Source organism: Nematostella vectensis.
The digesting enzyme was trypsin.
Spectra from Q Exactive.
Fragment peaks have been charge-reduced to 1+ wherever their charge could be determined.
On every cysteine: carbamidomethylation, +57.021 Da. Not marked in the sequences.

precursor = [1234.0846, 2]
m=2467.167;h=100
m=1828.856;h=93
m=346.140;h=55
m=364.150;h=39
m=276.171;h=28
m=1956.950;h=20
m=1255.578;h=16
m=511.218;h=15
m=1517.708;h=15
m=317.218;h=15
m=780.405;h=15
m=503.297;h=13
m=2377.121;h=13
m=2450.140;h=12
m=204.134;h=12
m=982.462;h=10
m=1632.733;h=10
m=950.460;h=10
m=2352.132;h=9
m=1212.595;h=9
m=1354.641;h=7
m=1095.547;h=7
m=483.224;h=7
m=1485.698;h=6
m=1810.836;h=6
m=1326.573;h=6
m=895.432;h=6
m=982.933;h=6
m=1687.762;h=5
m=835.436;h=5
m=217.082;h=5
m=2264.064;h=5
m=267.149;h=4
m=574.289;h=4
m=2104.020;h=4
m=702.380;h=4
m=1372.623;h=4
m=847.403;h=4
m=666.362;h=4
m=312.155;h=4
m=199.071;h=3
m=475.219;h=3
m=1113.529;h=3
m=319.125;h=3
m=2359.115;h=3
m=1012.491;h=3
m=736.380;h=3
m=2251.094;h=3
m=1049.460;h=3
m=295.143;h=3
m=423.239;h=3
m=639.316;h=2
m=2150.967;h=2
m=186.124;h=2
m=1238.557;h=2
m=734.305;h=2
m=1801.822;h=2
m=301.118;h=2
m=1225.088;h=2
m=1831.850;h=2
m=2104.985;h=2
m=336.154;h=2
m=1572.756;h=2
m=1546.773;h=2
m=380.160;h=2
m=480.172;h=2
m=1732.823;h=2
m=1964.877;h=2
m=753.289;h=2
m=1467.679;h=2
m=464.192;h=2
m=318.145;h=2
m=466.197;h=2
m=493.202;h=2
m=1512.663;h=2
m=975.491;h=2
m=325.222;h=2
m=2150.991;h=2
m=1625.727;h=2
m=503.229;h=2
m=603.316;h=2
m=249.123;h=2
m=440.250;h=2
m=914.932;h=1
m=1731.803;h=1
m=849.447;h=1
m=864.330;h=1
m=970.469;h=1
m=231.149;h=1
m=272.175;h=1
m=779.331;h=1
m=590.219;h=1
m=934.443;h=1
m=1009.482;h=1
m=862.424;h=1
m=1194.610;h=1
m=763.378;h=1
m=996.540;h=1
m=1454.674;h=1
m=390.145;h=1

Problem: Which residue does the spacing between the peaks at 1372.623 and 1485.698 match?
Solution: The gap comes to 113.075. The residue that fits is leucine or isoleucine (L/I), residue mass 113.084.

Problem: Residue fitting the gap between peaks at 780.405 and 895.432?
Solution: A difference of 115.027 is observed; it matches aspartate (D), residue mass 115.027.

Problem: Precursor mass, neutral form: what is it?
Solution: A neutral mass of 2466.155 Da follows from (m/z − 1.00728) × 2.

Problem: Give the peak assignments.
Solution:
y2 +GK: 204.13
y3 +L: 317.22
y4 +W: 503.30
y5 +Y: 666.36
y6 +N: 780.41
y7 +D: 895.43
y8 +S: 982.46
y9 +I: 1095.55
y10 +C: 1255.58
y11 +V: 1354.64
y12 +Y: 1517.71
y13 +D: 1632.73
y14 +V: 1731.80
y15 +P: 1828.86
y15^2: 914.93
y16 +K: 1956.95
y17 +F: 2104.02
y18 +F: 2251.09
y19 +T: 2352.13
b2 +DT: 217.08
b3 +F: 364.15
b4 +F: 511.22
b5 +K: 639.32
b7 +PV: 835.44
b8 +D: 950.46
b9 +Y: 1113.53
b10 +V: 1212.60
b11 +C: 1372.62
b12 +I: 1485.70
b14 +SD: 1687.76
b15 +N: 1801.82
b16 +Y: 1964.88
b16^2: 982.93
b17 +W: 2150.97
y2-H2O: 186.12
y6-NH3: 763.38
y10-NH3: 1238.56
y15-H2O: 1810.84
y16-NH3^2: 970.47
b2-H2O: 199.07
b3-H2O: 346.14
b4-H2O: 493.20
a3: 336.15
a4: 483.22
precursor-H2O^2: 1225.09
precursor: 2467.17
TF internal: 249.12
FF-CO internal: 267.15
FK internal: 276.17
FF internal: 295.14
PVD internal: 312.16
KPV internal: 325.22
FFK internal: 423.24
KPVD internal: 440.25
NYW internal: 464.19
PVDY internal: 475.22
SDNY internal: 480.17
PVDYV internal: 574.29

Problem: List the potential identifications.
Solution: DTFFKPVDYVCISDNYWLGK
Assignment confidence: 99%
Other contenders: none

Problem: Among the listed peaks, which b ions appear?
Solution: b2, b3, b4, b5, b7, b8, b9, b10, b11, b12, b14, b15, b16 and b17.

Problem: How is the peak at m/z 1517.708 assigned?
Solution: m/z 1517.708 is identified as y12, representing the last 12 residues (YVCISDNYWLGK), charge 1+.

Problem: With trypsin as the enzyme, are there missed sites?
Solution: The peptide contains none.

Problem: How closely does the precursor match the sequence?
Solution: -0.8 ppm, based on a calculated m/z of 1234.0856.